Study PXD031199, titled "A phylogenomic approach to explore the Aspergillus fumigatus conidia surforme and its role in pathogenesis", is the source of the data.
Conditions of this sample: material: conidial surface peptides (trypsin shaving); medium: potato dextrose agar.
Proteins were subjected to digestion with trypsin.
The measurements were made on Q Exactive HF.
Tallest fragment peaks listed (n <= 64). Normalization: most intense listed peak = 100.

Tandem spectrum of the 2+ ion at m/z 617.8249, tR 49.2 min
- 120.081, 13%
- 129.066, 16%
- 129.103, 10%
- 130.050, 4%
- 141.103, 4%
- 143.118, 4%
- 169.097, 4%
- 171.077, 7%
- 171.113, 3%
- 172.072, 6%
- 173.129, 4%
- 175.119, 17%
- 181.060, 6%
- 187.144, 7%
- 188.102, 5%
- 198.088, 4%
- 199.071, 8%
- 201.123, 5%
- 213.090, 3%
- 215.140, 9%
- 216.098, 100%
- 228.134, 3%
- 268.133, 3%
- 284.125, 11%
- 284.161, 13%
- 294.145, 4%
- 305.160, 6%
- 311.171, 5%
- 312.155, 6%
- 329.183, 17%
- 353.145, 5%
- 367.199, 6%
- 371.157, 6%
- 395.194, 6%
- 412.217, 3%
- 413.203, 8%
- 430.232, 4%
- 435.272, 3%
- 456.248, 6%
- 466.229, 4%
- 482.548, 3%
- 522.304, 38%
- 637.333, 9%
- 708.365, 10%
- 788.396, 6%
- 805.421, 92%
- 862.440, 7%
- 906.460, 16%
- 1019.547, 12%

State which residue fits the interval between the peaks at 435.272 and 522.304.
A difference of 87.032 is observed; it matches serine (S), residue mass 87.032.

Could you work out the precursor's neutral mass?
It is 1233.635 Da, since (m/z − 1.00728) × 2 gives that value.

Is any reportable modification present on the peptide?
Negative.

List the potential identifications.
TNLTPADSIFR, probability 99%

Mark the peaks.
216.098	b2
805.421	y7
522.304	y4
175.119	y1
329.183	b3
906.460	y8
120.081	immonium F
1019.547	y9
284.125	int(PAD)
708.365	y6
637.333	y5
215.140	int(LT)
413.203	b4-NH3
199.071	b2-NH3
187.144	int(LT-CO)
788.396	y7-NH3
371.157	int(PADS)
305.160	y2-NH3
312.155	b3-NH3
188.102	a2
201.123	int(SI)
311.171	b3-H2O
141.103	int(PA-CO)
198.088	b2-H2O
430.232	b4
173.129	int(SI-CO)
169.097	int(PA)
412.217	b4-H2O
228.134	int(NL)
435.272	y3

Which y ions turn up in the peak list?
y1, y3, y4, y5, y6, y7, y8 and y9.

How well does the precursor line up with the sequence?
Against the calculated m/z of 617.8250, the error is -0.1 ppm.